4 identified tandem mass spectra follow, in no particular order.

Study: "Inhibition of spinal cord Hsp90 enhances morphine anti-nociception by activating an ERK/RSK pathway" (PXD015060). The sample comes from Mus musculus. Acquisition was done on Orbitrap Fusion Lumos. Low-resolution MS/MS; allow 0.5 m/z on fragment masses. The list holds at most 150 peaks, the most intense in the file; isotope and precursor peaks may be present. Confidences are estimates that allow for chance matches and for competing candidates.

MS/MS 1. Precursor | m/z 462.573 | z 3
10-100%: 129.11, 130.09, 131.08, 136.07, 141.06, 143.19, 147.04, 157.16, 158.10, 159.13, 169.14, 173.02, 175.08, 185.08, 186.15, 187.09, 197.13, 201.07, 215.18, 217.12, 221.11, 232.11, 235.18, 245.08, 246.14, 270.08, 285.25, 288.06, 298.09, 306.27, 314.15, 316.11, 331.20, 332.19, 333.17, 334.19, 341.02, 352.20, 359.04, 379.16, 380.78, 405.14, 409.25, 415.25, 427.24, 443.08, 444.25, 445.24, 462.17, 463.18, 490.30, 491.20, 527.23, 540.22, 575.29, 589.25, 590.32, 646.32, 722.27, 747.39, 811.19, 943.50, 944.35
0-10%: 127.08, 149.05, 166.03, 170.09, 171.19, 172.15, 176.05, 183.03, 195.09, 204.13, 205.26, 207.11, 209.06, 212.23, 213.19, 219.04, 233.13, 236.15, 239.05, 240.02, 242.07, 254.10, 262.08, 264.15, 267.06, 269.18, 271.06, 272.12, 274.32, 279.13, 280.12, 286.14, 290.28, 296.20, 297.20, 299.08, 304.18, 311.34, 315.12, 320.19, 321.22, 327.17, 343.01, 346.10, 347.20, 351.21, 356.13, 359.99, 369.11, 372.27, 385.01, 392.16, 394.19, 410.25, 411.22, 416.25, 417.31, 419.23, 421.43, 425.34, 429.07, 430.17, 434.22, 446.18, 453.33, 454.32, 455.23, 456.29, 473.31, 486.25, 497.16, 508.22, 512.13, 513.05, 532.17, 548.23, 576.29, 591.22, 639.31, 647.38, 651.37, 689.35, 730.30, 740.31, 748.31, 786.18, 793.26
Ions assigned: y1 +R 175.08, y2 +G 232.11, y3 +V 331.20, y4 +L 444.25, y5 +M 575.29, y6 +A 646.32, y7 +T 747.39, y9 +PV 943.50, b4 443.08, b5 +P 540.22, b6 +V 639.31, b6^2 320.19, b7 +T 740.31, y1-NH3 158.10, y3-NH3 314.15, y4-NH3 427.24, b2-H2O 141.06, b3-H2O or y5^2 288.06, y4 isotope 445.24, y5 isotope 576.29, y6 isotope 647.38, y7 isotope 748.31, y9 isotope 944.35
Top hit: ASM[Oxidation]HPVTAMLVGR
Confidence: near certain, 99%
Also possible: none found

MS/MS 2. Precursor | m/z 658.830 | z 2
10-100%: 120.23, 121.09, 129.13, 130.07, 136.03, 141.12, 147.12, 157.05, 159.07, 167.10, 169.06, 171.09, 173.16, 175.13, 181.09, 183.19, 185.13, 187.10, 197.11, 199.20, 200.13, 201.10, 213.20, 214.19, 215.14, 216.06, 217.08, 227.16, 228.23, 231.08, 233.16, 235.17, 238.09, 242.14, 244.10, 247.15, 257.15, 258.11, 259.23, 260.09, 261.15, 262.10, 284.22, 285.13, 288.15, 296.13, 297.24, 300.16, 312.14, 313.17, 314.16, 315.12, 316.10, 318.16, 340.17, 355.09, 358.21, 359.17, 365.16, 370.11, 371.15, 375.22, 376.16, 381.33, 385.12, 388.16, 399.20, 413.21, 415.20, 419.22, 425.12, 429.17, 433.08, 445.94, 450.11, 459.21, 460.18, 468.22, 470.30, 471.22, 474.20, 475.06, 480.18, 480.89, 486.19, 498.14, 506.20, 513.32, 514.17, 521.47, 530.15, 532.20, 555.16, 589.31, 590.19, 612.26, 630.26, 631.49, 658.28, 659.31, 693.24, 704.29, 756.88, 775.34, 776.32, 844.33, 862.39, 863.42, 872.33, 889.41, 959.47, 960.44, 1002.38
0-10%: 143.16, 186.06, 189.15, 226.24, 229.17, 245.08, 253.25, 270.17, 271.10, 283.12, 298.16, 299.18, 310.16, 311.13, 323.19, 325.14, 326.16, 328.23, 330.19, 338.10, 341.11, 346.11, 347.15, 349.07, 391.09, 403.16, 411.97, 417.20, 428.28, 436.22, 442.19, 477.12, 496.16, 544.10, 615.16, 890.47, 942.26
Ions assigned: y1 +R 175.13, y2 +I 288.15, y3 +S 375.22, y4 +V 474.20, y5 +D 589.31, y6 +D 704.29, y7 +A 775.34, y8 +S 862.39, y9 +P 959.47, y1-H2O 157.05, y2-H2O 270.17, b3-H2O 340.17, a2 183.19, a3 330.19, b3 or y3-NH3 358.21, imm(F) 120.23, y4 isotope 475.06, y7 isotope 776.32, y8 isotope 863.42, y9 isotope 960.44
Top hit: [Gln->pyro-Glu]-QVFPSADDVSIR
Confidence: near certain, 99%
Also possible: none found

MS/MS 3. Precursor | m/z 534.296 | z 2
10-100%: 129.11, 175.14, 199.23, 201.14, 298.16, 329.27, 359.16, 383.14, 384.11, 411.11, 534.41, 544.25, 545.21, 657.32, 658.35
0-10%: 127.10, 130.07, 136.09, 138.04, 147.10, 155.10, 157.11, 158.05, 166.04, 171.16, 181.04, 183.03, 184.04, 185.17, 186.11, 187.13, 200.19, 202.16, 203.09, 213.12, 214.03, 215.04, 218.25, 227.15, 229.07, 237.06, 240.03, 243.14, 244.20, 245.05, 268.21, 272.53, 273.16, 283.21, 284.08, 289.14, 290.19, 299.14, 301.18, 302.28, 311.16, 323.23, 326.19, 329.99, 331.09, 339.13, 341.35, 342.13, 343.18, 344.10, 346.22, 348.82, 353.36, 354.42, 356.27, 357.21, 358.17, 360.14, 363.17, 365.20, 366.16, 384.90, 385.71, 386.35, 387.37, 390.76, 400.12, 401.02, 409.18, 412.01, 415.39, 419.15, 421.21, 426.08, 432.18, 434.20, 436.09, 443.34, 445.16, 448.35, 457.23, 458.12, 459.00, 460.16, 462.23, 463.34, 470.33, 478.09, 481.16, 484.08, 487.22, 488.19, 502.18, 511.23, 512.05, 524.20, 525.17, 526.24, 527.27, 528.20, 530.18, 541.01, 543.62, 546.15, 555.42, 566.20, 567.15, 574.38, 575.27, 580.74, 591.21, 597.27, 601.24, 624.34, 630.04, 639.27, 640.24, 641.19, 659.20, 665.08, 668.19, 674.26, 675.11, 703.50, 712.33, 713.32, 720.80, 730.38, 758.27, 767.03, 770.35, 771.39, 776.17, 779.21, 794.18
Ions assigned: y1 +R 175.14, y3 +PS 359.16, y4 +K 487.22, y5 +G 544.25, y6 +I 657.32, y6^2 329.27, b2 +[Ammonia-loss]-QA 183.03, b3 +D 298.16, b4 +I 411.11, y1-NH3 158.05, y3-NH3 342.13, y5-NH3 527.27, a2 155.10, a4 383.14, y3 isotope 360.14, b4 isotope 412.01, y4 isotope 488.19, y5 isotope 545.21, y6 isotope 658.35
Top hit: [Ammonia-loss]-QADIIGKPSR
Confidence: near certain, 99%
Also possible: none found

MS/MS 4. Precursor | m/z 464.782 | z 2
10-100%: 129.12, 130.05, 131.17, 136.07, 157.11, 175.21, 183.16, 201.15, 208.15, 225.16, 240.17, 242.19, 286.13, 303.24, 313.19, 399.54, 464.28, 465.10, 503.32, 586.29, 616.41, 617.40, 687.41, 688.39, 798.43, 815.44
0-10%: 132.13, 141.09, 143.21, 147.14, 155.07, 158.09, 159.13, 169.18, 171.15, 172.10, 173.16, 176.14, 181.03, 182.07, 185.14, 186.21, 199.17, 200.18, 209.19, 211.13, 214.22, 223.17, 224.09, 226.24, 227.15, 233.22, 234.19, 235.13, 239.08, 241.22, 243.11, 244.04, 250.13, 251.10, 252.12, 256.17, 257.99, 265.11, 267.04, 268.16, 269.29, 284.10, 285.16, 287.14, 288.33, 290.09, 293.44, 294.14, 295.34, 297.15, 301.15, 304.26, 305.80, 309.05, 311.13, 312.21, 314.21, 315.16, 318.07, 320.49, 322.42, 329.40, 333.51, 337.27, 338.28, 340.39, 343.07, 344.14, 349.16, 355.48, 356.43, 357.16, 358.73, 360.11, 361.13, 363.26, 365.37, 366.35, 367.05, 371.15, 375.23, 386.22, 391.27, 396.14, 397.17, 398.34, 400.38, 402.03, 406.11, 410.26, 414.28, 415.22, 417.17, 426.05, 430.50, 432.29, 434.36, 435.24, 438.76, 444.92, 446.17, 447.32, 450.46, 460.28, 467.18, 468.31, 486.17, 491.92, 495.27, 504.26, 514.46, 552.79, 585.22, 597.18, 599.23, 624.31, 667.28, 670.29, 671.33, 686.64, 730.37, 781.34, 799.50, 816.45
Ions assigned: y1 +R 175.21, y2 +K 303.24, y3 +E 432.29, y4 +A 503.32, y5 +I 616.41, y6 +A 687.41, y7 +Q 815.44, b2 +LQ 242.19, b3 +A 313.19, y1-H2O 157.11, y7-NH3 798.43, b2-NH3 225.16, a2 214.22, y4 isotope 504.26, y5 isotope 617.40, y6 isotope 688.39, y7-NH3 isotope 799.50, y7 isotope 816.45
Top hit: LQAIAEKR
Confidence: very likely, 90%
Also possible: none found